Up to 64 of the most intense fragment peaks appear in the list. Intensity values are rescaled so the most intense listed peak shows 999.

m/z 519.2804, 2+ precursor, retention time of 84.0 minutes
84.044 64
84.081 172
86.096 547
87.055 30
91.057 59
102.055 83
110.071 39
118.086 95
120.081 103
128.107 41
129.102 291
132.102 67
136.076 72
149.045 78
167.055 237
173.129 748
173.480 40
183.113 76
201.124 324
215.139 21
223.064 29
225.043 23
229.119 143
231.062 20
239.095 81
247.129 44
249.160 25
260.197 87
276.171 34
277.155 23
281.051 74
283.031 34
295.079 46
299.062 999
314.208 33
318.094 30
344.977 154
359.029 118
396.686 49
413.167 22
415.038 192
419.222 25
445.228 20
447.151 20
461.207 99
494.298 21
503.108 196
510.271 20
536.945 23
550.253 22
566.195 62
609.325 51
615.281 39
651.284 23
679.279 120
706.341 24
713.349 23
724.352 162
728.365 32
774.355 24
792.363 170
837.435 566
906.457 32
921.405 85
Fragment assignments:
- 84.081: immonium K-NH3
- 86.096: immonium L/I
- 120.081: immonium F
- 132.102: y1
- 173.129: a2
- 183.113: b2-H2O
- 201.124: b2
- 260.197: y2
- 314.208: b3
- 318.094: internal DDS
- 419.222: y7 2+
- 494.298: y4
- 510.271: p-H2O 2+
- 609.325: y5
- 706.341: y6-H2O
- 724.352: y6
- 837.435: y7
- 906.457: b8
First choice: SILDDSFKL
How sure: 99%
Modifications: none; Chemical formula: C47H76N10O16; Monoisotopic mass: 1036.5441 Da; Precursor error: +2.1 ppm; Matched intensity: 42%; Bond coverage: 6 of 8; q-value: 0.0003

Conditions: The origin of the sample is Homo sapiens. Experimental condition: run type: fraction series; strain: SK-N-MC expressing HLA-A*02:01; material: cells; health: Ewing sarcoma; treatment: interferon gamma; dose: 100 IU/mL; time: 24 h; extract: HLA class I peptides (bb7.2 immunoprecipitation); fraction: 9. These peptides were analyzed without prior protease digestion. The mass spectrometer used was Orbitrap Fusion, with HCD as the fragmentation method.